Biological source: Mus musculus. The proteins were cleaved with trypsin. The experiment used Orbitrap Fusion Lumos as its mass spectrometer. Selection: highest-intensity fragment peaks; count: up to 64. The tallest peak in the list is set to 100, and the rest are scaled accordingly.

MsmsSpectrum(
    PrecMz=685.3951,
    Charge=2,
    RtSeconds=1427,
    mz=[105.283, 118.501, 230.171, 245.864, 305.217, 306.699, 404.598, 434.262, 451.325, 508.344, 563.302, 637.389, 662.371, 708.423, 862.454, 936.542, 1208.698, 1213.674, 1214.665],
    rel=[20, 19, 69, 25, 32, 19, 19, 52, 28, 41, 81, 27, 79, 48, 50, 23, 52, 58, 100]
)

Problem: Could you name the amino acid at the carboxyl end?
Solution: Lysine (K).

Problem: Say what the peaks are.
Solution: whole tag = 305.217, b1 = 434.262, y1 = 451.325, y2 = 508.344, b2 = 563.302, y3 = 637.389, b3 = 662.371, y4 = 708.423, b5 = 862.454, y6 = 936.542

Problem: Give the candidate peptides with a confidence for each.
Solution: [TMTpro]-EEVAEGK[TMTpro], probability 99%

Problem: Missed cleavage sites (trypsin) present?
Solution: Missed sites: 0.

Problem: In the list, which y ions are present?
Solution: y1, y2, y3, y4 and y6.

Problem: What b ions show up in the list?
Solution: b1, b2, b3 and b5.